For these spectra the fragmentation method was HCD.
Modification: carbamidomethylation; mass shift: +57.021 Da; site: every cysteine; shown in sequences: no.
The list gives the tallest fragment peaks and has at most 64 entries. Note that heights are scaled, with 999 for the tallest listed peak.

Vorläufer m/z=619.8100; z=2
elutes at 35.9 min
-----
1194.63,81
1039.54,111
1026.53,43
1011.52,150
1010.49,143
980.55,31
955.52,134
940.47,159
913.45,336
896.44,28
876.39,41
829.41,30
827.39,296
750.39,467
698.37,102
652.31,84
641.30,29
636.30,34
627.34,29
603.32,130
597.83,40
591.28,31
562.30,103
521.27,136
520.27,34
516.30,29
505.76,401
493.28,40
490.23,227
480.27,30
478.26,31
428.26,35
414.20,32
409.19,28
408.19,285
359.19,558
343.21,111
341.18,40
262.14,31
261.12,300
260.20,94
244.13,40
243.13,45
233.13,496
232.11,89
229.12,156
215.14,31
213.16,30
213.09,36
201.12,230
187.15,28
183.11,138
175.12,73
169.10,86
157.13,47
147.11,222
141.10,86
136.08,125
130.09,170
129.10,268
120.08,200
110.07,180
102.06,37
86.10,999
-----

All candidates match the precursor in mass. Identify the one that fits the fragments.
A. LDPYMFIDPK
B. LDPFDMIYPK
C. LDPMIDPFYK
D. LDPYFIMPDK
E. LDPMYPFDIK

D.

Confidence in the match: 99%
Peaks accounted for:
ion	m/z
L/I immonium	86.10
y(3)+	359.19
internal PY-CO	233.13
y(6)+	750.39
y(8)++	505.76
y(7)+	913.45
internal PY	261.12
internal PYF	408.19
y(1)-H2O+	129.10
a(2)+	201.12
y(4)+	490.23
y(1)+	147.11
F immonium	120.08
y(1)-NH3+	130.09
b(2)+	229.12
y(8)+	1010.49
internal PYFI	521.27
y(5)+	603.32
Y immonium	136.08
y(3)-H2O+	341.18
y(2)-H2O+	244.13
internal DP	213.09
b(5)+	636.30
y(2)+	262.14